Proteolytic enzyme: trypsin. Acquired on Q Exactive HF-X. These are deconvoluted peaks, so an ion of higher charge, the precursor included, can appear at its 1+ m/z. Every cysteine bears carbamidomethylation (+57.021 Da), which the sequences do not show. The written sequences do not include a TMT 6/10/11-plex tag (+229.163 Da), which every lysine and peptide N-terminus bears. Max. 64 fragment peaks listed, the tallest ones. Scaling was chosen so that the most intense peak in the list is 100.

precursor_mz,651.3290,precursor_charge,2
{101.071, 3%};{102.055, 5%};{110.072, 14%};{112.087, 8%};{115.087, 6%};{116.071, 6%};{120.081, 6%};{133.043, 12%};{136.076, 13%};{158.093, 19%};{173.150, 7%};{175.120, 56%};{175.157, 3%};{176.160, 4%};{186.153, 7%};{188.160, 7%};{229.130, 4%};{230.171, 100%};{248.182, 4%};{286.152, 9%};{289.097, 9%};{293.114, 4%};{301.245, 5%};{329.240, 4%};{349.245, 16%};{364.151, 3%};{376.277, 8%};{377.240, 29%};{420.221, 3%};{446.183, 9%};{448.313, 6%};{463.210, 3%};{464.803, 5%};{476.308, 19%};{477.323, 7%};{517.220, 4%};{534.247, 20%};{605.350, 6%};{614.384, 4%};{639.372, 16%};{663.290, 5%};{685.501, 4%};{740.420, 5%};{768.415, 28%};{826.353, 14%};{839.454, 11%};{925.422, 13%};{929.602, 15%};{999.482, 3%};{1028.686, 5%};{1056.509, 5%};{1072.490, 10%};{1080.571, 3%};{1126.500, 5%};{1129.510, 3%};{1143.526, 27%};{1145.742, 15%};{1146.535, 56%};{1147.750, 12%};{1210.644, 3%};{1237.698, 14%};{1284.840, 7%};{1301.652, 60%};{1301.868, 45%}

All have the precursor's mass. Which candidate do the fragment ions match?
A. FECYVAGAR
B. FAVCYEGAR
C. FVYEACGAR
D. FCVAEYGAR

FVYEACGAR, choice C.

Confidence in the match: confident
Ion assignments:
imm(E)	102.06
imm(R-NH3)	112.09
imm(F)	120.08
imm(C(cam))	133.04
imm(Y)	136.08
y(1)-NH3+	158.09
y(1)+	175.12
y(2)-NH3+	229.13
whole tag	230.17
y(3)-NH3+	286.15
int ACG	289.10
a(1)+	349.25
int YEA	364.15
b(1)+	377.24
y(4)-NH3+	446.18
a(2)+	448.31
y(4)+	463.21
b(2)+	476.31
y(5)-NH3+	517.22
y(5)+	534.25
b(3)+	639.37
y(6)+	663.29
a(4)+	740.42
b(4)+	768.42
y(7)+	826.35
b(5)+	839.45
y(8)+	925.42
b(6)+	999.48
b(7)+	1056.51
prec+	1301.65